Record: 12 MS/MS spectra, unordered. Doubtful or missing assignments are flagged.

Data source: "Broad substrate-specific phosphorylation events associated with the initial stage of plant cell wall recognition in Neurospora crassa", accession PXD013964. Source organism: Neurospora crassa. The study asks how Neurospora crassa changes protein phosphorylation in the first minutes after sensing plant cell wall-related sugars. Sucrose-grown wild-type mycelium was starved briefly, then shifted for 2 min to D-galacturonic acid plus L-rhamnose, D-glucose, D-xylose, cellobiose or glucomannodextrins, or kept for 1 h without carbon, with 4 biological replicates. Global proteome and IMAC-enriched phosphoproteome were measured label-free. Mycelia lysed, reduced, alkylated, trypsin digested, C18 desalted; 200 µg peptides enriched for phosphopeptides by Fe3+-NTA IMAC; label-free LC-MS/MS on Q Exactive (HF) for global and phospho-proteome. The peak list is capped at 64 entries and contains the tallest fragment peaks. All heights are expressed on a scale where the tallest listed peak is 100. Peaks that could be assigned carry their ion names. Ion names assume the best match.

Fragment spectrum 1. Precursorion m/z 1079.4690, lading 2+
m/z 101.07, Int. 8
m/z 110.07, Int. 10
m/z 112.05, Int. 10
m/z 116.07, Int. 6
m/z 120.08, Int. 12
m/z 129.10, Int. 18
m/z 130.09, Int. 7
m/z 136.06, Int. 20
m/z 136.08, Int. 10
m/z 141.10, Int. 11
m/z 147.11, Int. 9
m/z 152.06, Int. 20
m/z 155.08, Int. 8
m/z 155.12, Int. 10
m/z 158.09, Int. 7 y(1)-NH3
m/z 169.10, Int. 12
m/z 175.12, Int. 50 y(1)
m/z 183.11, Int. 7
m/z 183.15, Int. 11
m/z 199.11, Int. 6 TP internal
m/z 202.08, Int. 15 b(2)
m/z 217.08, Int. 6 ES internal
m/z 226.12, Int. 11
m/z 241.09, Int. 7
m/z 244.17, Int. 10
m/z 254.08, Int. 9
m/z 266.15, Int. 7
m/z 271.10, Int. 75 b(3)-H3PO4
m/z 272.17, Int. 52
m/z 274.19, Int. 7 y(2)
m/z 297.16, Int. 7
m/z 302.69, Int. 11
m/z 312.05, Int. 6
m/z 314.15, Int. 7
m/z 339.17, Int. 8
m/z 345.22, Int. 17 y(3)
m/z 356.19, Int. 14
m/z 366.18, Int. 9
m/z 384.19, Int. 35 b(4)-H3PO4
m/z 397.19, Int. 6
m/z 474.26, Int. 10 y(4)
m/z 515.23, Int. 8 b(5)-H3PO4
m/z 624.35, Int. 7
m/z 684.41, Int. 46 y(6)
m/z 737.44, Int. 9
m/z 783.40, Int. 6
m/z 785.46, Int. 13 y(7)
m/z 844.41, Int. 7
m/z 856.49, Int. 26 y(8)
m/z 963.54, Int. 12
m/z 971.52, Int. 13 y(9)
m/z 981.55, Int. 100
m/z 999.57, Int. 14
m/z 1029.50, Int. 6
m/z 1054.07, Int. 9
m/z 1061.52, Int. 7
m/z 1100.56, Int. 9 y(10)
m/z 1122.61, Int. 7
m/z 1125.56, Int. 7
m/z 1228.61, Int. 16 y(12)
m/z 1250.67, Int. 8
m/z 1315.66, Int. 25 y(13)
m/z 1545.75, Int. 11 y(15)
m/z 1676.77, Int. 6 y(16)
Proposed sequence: SNS(+79.97)IMTESGAEDATPIEAVR (prob. 90%); or S(+79.97)NSIMTESGAEDATPIEAVR (prob. 10%)
The peaks do not settle the modification site.
Modified residues: phosphorylation on S3; Chemical formula: C84H141N24O38PS; Precursor mass error: -2.9 ppm; Cleavages seen: 14 of 19; Measured neutral mass: 2156.923 Da

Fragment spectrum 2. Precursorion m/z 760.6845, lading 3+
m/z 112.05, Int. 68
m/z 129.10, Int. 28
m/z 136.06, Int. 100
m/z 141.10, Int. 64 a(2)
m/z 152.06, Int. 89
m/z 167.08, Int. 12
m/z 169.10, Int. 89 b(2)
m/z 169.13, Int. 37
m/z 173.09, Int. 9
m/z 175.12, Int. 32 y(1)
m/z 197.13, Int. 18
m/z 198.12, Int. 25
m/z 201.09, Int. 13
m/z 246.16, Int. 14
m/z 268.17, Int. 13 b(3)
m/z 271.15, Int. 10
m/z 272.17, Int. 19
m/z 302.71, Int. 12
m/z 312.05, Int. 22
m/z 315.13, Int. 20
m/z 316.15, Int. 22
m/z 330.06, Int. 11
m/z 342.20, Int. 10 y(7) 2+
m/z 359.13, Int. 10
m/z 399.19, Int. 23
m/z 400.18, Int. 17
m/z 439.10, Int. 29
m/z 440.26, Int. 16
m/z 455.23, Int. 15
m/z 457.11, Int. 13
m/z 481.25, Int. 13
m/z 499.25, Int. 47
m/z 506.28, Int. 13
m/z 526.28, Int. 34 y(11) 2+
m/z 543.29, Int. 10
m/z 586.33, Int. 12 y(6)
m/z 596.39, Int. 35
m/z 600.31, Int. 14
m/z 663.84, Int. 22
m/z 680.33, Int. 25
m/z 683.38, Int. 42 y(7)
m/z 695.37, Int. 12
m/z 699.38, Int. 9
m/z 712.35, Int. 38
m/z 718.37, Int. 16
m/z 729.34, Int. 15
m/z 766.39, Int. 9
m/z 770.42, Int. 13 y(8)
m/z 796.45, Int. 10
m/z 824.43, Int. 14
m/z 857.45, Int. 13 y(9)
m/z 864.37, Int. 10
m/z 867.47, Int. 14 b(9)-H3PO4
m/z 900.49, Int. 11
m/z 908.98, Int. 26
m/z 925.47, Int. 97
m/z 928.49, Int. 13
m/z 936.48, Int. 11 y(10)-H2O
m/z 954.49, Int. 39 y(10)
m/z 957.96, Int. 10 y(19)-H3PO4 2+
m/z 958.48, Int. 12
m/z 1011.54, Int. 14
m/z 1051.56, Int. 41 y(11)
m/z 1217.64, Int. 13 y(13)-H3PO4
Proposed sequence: APVTATRTS(+79.97)PS(+79.97)PPSSPGPAVSR (prob. 60%); or APVT(+79.97)ATRTSPS(+79.97)PPSSPGPAVSR (prob. 15%); or APVTAT(+79.97)RTSPS(+79.97)PPSSPGPAVSR (prob. 5%); or APVTATRT(+79.97)SPS(+79.97)PPSSPGPAVSR (prob. 5%)
The peaks do not settle the modification site.
Measured neutral mass: 2279.032 Da

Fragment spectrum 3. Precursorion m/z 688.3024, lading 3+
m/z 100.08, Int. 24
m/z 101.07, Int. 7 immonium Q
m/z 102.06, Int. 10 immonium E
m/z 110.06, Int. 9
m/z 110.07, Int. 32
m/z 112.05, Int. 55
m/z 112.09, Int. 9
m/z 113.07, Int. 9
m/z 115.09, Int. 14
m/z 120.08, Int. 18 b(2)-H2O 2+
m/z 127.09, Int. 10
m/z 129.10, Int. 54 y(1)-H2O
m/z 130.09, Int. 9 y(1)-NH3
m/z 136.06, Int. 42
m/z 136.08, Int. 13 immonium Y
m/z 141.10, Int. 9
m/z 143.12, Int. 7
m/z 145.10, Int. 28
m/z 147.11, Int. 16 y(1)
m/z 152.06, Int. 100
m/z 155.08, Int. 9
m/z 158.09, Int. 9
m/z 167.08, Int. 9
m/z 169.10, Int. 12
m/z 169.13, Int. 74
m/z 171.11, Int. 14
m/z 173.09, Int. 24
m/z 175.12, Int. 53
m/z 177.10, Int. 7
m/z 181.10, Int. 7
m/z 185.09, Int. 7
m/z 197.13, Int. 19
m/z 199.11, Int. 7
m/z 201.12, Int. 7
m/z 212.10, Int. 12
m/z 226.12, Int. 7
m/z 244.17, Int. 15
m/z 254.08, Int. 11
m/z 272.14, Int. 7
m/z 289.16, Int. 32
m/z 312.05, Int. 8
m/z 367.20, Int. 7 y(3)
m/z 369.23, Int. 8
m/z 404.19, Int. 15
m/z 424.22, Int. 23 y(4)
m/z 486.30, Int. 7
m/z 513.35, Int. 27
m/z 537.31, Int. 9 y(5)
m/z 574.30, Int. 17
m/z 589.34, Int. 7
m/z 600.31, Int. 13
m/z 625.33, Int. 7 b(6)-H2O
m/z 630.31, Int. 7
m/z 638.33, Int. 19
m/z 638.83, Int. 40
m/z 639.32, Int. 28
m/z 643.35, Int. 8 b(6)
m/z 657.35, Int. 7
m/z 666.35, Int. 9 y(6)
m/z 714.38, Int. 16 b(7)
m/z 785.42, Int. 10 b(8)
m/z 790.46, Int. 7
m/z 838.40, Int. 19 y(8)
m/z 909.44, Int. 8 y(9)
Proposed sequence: KQAVDTAAS(+79.97)SDAGDEIGGYK (prob. 60%); or KQAVDTAASS(+79.97)DAGDEIGGYK (prob. 40%)
The peaks do not settle the modification site.
Measured neutral mass: 2061.885 Da

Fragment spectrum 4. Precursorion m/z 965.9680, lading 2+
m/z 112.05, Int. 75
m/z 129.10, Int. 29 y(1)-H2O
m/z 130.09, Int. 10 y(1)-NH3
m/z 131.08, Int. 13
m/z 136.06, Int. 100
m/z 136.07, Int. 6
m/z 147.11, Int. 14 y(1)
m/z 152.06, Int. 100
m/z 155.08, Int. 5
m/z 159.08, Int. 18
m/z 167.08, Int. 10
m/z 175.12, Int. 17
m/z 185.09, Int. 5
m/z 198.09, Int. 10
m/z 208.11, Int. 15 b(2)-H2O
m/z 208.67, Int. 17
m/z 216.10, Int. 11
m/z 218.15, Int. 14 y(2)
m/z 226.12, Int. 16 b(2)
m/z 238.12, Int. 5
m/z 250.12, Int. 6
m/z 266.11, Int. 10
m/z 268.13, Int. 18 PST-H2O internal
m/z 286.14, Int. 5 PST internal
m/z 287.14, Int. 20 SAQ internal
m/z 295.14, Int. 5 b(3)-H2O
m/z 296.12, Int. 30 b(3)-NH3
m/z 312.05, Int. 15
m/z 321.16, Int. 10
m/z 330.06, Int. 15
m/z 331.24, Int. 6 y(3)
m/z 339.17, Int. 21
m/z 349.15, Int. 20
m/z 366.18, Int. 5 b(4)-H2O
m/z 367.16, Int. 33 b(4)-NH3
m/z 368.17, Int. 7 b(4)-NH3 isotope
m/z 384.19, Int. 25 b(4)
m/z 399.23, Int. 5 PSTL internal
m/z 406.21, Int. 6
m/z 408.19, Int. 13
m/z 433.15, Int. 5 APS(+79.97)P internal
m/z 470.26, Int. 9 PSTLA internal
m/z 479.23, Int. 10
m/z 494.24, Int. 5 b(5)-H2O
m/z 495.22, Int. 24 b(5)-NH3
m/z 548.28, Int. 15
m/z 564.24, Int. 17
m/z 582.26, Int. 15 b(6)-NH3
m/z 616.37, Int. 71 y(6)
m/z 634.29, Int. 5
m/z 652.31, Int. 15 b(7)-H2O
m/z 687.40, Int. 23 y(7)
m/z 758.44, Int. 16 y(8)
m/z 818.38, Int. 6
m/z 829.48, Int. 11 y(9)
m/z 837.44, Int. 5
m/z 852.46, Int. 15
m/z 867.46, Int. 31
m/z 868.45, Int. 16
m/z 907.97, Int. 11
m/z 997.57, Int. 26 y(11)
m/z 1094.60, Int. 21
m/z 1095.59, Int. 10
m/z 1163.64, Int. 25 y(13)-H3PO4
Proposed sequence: QPSAQSAPS(+79.97)PAAAAPSTLAK (prob. 98%)
Modified residues: phosphorylation on S9; Chemical formula: C79H132N23O31P; Precursor mass error: +0.9 ppm; Cleavages seen: 10 of 19; Measured neutral mass: 1929.921 Da

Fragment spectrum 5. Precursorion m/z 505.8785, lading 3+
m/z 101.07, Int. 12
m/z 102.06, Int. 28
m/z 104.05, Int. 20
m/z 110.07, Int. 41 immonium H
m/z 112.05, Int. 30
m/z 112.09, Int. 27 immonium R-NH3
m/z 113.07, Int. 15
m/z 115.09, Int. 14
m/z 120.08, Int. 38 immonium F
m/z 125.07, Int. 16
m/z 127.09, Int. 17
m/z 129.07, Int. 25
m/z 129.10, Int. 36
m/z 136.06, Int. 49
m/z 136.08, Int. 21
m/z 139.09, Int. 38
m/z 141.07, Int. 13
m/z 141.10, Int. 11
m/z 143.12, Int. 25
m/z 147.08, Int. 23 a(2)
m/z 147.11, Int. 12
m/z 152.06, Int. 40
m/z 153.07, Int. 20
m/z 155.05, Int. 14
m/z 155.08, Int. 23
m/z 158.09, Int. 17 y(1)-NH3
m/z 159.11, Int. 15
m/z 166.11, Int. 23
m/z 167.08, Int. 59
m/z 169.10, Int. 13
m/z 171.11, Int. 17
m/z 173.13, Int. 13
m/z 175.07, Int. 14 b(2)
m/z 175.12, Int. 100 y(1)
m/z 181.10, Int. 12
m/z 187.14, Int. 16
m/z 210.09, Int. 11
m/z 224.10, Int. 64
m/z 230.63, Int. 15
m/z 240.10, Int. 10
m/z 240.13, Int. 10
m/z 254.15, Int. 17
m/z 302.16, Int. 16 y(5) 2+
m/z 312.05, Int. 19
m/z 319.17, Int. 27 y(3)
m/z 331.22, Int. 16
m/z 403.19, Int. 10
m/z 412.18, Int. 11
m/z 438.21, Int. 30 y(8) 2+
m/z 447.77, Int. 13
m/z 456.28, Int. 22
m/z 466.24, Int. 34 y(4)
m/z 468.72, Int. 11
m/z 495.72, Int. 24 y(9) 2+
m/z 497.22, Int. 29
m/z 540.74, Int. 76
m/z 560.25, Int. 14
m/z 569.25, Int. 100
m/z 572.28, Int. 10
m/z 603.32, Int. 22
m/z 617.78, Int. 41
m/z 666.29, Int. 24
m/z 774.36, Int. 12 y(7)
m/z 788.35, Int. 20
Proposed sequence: SST(+79.97)GLDTGNHFGSR (prob. 55%); or SS(+79.97)TGLDTGNHFGSR (prob. 25%); or S(+79.97)STGLDTGNHFGSR (prob. 20%)
The peaks do not settle the modification site.
Measured neutral mass: 1514.614 Da

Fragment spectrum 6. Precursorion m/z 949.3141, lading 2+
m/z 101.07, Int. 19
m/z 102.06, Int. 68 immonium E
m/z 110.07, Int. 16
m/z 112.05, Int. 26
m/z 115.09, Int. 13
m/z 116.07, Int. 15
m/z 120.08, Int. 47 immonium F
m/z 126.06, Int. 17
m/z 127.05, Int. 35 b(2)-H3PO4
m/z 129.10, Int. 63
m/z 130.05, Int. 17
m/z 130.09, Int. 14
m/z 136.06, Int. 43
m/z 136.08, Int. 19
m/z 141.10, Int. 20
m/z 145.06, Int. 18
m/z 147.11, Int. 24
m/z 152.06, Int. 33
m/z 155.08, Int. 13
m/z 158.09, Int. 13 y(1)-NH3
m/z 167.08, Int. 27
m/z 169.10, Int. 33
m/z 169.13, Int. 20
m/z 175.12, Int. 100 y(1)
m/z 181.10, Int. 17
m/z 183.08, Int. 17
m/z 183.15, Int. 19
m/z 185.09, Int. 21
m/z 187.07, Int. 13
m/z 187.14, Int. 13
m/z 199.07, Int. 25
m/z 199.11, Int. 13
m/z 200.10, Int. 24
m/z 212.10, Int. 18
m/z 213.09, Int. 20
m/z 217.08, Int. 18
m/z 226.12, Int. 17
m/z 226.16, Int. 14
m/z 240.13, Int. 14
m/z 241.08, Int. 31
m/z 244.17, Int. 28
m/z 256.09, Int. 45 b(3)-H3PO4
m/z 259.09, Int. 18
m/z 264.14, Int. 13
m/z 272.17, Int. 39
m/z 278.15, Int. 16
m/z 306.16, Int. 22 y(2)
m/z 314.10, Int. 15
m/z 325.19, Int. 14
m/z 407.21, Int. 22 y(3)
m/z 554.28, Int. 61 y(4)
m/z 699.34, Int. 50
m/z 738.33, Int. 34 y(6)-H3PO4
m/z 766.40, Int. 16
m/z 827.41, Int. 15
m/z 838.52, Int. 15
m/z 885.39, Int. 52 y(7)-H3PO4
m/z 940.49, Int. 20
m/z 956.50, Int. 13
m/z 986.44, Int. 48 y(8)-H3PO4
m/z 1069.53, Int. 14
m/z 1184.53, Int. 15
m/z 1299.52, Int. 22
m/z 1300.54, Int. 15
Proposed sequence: GS(+79.97)EEDSETFS(+79.97)DFTMR (prob. 65%); or GSEEDS(+79.97)ETFS(+79.97)DFTMR (prob. 30%)
The peaks do not settle the modification site.
Measured neutral mass: 1896.614 Da

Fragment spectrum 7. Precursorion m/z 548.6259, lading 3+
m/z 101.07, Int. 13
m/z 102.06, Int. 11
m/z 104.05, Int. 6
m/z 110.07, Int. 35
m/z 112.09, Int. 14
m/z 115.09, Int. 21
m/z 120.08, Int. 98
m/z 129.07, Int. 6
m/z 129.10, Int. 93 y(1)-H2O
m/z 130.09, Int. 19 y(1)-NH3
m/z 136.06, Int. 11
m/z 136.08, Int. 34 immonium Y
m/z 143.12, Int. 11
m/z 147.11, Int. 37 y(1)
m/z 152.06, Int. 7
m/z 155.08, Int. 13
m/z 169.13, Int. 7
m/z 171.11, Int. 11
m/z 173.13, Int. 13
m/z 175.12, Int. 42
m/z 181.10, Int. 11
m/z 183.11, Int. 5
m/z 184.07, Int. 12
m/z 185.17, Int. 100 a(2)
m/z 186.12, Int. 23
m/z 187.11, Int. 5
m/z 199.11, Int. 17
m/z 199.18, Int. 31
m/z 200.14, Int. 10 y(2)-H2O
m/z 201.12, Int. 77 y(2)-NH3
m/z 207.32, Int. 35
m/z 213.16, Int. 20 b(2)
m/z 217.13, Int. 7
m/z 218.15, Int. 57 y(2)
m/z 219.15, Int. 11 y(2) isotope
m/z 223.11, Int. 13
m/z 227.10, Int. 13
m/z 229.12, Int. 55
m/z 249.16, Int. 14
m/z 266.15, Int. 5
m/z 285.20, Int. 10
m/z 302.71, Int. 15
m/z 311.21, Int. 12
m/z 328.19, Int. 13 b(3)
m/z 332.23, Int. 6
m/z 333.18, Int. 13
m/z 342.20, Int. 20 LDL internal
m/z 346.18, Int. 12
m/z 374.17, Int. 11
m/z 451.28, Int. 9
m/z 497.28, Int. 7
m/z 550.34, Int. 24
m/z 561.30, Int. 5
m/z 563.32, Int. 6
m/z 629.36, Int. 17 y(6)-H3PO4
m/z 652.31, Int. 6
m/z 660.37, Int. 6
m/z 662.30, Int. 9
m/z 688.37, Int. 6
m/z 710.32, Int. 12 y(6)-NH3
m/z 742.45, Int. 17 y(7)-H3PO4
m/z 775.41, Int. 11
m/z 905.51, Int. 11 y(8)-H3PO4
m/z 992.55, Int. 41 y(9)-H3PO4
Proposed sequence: VLDLISYIS(+79.97)KVDAK (prob. 98%)
Modified residues: phosphorylation on S9; Chemical formula: C72H123N16O25P; Precursor mass error: -1.5 ppm; Cleavages seen: 4 of 13; Measured neutral mass: 1642.856 Da

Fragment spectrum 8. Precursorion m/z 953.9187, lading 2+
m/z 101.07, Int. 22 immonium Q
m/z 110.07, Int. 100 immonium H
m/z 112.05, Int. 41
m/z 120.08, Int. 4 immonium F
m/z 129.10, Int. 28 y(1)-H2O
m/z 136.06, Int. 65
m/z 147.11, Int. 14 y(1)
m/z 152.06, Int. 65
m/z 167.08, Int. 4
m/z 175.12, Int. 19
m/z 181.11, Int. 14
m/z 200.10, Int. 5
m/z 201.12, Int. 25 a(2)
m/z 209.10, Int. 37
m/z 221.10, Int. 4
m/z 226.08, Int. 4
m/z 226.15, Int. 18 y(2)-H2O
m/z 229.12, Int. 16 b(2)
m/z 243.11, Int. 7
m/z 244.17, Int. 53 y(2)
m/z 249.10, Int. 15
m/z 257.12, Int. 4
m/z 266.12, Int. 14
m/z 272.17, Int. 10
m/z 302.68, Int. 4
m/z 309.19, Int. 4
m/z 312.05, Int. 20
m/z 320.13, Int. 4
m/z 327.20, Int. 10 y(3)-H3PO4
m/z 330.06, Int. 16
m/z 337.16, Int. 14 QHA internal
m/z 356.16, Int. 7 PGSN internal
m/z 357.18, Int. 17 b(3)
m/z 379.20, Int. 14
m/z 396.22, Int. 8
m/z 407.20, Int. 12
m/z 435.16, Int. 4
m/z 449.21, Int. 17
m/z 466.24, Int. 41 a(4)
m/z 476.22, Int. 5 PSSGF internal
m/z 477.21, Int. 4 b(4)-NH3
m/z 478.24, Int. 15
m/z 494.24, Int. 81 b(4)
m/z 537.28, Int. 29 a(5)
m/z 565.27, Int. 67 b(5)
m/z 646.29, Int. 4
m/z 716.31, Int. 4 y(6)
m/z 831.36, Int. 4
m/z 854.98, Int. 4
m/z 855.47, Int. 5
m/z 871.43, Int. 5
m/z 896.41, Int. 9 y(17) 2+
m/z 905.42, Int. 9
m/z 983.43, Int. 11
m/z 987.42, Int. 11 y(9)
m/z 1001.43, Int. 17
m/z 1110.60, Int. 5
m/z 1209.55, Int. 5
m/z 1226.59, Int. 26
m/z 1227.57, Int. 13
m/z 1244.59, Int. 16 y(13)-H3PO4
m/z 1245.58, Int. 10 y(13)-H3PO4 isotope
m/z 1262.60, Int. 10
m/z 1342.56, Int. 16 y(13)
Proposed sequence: DIQHAPGSNPSSGFST(+79.97)PK (prob. 80%); or DIQHAPGSNPSSGFS(+79.97)TPK (prob. 15%)
The peaks do not settle the modification site.
Measured neutral mass: 1905.823 Da

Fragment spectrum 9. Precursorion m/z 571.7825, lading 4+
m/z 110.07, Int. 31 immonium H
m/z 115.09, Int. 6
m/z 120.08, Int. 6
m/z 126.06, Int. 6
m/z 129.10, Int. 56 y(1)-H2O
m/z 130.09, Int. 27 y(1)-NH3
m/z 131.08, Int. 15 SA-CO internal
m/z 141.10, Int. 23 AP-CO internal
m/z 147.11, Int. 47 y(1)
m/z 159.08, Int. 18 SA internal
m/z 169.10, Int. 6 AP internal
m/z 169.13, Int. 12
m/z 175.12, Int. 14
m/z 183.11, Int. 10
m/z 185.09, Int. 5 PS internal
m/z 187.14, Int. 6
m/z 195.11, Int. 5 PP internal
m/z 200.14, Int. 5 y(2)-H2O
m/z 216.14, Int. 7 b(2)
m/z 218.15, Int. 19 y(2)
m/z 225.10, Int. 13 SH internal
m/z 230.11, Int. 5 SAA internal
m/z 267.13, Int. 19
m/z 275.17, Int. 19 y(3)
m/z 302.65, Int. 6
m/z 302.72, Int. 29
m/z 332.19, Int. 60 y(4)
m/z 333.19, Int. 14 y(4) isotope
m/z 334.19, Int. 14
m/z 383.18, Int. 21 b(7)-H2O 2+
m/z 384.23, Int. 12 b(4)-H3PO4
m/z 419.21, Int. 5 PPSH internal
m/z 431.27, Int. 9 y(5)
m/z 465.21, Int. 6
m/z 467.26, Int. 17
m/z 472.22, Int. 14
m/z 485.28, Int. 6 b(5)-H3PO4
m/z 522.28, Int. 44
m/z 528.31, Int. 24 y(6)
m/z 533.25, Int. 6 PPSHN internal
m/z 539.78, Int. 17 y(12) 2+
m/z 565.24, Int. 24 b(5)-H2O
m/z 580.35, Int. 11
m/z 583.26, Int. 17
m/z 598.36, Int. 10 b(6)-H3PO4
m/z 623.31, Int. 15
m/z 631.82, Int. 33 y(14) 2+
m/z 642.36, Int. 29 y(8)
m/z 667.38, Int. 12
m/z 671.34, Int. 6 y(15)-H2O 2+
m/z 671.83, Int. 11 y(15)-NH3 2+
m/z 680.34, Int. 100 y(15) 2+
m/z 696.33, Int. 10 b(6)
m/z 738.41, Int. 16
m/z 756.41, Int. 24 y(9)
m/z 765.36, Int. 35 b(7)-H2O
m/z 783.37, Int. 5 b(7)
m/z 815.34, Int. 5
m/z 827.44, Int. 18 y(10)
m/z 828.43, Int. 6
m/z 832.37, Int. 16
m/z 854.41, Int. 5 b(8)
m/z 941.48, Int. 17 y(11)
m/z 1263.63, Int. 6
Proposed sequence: KSS(+79.97)VTISAAPPSHNANGGPVGGAK (prob. 80%); or KS(+79.97)SVTISAAPPSHNANGGPVGGAK (prob. 10%)
The peaks do not settle the modification site.
Measured neutral mass: 2283.101 Da

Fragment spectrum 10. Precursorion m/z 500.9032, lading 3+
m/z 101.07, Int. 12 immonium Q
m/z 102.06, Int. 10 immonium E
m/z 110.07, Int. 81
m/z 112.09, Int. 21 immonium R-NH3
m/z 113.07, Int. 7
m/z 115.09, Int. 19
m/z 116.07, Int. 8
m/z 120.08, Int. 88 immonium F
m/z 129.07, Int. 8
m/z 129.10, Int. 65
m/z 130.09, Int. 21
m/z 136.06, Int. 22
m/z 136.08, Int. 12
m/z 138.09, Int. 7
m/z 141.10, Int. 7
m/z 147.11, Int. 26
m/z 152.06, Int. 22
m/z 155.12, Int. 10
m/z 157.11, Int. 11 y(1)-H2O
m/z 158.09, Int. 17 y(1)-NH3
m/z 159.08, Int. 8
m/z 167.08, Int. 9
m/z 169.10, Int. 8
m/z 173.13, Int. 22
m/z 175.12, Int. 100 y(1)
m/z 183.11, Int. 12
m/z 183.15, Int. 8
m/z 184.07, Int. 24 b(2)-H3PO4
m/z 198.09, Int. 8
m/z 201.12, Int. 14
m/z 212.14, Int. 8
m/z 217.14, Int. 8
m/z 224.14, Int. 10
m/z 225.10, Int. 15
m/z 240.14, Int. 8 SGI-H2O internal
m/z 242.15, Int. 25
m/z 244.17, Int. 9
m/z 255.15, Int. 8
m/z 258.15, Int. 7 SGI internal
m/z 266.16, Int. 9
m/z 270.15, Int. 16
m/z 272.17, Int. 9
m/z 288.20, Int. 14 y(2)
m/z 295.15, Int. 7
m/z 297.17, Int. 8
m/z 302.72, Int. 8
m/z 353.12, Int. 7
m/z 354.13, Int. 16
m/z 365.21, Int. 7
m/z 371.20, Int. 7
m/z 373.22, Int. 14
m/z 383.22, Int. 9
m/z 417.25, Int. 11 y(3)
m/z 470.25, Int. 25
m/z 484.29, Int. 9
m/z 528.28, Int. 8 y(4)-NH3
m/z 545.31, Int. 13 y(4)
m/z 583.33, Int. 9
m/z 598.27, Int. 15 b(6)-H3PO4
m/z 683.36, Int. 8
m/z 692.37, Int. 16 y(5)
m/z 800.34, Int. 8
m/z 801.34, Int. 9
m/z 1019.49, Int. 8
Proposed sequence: S(+79.97)NRNSGIFQELR (prob. 55%); or SNRNS(+79.97)GIFQELR (prob. 40%)
The peaks do not settle the modification site.
Measured neutral mass: 1499.688 Da

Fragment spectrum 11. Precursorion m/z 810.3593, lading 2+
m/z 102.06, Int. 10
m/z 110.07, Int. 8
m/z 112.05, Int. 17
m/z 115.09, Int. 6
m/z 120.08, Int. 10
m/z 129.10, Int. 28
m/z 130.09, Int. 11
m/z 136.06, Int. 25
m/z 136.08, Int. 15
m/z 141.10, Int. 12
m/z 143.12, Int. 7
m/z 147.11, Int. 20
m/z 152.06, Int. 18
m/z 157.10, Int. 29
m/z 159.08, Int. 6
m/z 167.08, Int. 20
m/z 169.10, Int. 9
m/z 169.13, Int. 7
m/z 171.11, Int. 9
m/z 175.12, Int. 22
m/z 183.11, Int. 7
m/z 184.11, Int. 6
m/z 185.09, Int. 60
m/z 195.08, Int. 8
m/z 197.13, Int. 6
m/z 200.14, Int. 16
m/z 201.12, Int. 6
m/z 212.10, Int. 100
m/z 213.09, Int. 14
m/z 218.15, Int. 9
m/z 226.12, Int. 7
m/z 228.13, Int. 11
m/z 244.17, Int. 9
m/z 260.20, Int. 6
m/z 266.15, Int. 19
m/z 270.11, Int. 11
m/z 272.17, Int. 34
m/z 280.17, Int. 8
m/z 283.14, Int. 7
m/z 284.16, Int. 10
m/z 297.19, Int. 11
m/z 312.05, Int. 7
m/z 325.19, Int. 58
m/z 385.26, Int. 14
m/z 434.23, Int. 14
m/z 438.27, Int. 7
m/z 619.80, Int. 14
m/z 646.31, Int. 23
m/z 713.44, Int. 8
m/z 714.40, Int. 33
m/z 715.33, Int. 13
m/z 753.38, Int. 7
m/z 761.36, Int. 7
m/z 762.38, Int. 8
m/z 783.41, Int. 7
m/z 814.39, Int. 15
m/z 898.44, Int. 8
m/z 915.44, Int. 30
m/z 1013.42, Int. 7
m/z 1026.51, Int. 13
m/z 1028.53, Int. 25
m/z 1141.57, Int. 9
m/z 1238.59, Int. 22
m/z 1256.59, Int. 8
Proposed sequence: no reliable match
Measured neutral mass: 1618.704 Da

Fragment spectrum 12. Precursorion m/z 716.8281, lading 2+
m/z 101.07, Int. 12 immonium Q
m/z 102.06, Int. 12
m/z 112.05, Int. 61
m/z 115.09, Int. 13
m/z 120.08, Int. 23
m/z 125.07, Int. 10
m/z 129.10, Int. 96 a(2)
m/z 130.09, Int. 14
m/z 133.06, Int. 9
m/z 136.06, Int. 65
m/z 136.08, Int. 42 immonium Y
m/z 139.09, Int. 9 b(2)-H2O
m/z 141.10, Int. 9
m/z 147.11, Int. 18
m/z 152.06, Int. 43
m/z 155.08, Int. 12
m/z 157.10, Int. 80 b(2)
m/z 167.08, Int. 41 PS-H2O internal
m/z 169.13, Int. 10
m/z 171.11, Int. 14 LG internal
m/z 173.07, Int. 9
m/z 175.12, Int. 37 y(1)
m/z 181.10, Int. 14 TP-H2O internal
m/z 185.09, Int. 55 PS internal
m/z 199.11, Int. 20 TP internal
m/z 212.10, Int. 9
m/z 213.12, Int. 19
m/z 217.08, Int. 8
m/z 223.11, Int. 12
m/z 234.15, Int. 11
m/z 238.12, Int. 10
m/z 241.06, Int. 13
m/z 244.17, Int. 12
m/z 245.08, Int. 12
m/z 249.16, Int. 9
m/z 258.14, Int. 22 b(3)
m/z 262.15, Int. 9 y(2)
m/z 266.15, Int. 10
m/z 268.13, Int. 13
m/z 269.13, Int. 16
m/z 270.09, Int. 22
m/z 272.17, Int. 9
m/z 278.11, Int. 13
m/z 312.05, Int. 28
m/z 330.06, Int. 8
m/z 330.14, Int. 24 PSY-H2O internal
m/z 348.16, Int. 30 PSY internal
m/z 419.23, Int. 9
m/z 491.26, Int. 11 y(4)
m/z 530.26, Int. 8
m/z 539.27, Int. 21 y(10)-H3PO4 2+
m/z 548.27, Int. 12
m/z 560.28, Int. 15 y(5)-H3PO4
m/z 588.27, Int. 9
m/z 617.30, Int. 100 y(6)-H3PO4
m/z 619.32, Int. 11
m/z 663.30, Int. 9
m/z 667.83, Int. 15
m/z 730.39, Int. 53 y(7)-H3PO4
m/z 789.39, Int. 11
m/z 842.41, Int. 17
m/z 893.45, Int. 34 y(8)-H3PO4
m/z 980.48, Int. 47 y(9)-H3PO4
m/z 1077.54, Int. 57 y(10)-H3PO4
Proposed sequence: GVTPSYLGS(+79.97)QTSR (prob. 95%)
Modified residues: phosphorylation on S9; Chemical formula: C57H94N17O24P; Precursor mass error: +1.5 ppm; Cleavages seen: 5 of 12; Measured neutral mass: 1431.642 Da